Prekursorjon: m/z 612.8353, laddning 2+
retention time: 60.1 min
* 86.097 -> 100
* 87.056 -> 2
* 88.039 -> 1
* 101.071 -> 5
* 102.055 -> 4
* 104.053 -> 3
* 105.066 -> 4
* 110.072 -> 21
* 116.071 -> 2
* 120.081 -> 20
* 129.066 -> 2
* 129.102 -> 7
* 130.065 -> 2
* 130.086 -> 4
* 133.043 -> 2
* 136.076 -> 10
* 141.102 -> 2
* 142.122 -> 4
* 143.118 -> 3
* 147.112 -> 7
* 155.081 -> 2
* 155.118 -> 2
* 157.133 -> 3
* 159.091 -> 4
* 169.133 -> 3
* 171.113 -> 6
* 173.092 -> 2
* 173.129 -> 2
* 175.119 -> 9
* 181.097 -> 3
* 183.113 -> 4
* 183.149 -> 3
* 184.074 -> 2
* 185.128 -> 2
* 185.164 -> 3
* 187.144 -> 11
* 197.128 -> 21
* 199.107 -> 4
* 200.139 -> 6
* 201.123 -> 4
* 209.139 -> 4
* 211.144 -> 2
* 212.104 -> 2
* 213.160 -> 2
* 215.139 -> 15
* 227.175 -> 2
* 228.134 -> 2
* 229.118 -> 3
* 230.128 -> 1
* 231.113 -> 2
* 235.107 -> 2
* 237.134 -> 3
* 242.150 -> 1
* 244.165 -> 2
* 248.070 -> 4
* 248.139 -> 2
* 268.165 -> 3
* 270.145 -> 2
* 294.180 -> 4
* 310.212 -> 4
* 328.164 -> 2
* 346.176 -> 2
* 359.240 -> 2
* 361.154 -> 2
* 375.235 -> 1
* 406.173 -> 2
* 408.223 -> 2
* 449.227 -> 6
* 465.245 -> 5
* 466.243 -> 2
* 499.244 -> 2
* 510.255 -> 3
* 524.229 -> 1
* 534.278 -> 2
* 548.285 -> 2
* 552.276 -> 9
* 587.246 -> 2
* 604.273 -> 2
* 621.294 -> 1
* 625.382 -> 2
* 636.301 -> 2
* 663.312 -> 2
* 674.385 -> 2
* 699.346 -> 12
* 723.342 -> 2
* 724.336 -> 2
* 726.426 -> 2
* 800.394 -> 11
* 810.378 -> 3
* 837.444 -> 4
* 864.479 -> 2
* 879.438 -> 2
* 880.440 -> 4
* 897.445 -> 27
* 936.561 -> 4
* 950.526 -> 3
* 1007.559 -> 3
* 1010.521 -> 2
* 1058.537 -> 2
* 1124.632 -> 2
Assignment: ITIPTFSGNFK
Reliability: almost certain, 99%
Calculated monoisotopic mass: 1223.6550 Da; Mass error: +0.8 ppm; Share of listed intensity explained: 59%; Bonds covered: 9 of 10; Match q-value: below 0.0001; Observed mass: 1223.656 Da
Peak assignments: 86.097 (imm L/I) | 87.056 (imm N) | 120.081 (imm F) | 129.102 (y1-H2O) | 130.086 (y1-NH3) | 147.112 (y1) | 171.113 (internal PT-CO) | 181.097 (internal PT-H2O) | 183.149 (internal IP-CO) | 187.144 (a2) | 197.128 (b2-H2O) | 199.107 (internal PT) | 211.144 (internal IP) | 215.139 (b2) | 235.107 (internal FS) | 294.180 (y2) | 310.212 (b3-H2O) | 328.164 (internal PTF-H2O) | 346.176 (internal PTF) | 406.173 (internal FSGN) | 408.223 (y3) | 449.227 (y8²⁺) | 465.245 (y4) | 552.276 (y5) | 604.273 (internal PTFSGN) | 699.346 (y6) | 800.394 (y7) | 879.438 (y8-H2O) | 897.445 (y8) | 1010.521 (y9)

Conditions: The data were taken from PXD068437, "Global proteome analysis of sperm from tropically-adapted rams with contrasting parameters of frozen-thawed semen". The sample comes from Ovis aries. Washed sperm lysed in urea buffer, acetone-precipitated, reduced with DTT, alkylated with iodoacetamide, trypsin digested, C18 desalted; nano-UHPLC C18 with 170 min gradient, Q Exactive Plus, positive-mode DDA top-20 HCD, technical duplicates. Enzyme used for proteolysis: trypsin. Instrument | Q Exactive Plus.